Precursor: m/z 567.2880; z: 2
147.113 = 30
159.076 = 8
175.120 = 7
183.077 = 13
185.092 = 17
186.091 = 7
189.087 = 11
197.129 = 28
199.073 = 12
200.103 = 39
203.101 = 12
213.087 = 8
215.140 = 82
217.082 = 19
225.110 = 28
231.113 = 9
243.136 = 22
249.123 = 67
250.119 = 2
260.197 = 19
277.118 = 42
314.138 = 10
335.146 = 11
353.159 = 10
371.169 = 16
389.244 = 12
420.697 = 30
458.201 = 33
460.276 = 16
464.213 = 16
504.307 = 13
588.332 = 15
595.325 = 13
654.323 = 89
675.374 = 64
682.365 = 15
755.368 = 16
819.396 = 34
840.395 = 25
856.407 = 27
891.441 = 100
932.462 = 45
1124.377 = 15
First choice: ELSESQAEIK [99%]
Calculated monoisotopic mass: 1132.5612 Da
Mass error: +0.2 ppm
Bond coverage: 7 of 9
Measured neutral mass: 1132.561 Da
Residues the ladder does not order: E1-L2, S3-E4
Fragment annotation:
| m/z | ion |
|---|---|
| 147.11 | y1 |
| 260.20 | y2 |
| 389.24 | y3 |
| 460.28 | y4 |
| 588.33 | y5 |
| 675.37 | y6 |
| 891.44 | y8 |
| 243.14 | b2 |
| 215.14 | a2 |

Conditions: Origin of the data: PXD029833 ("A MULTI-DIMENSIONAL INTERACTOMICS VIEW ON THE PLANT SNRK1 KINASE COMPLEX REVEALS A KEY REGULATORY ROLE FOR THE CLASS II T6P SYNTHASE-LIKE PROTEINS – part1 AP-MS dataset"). The sample was sourced from Arabidopsis thaliana. Digestion: trypsin.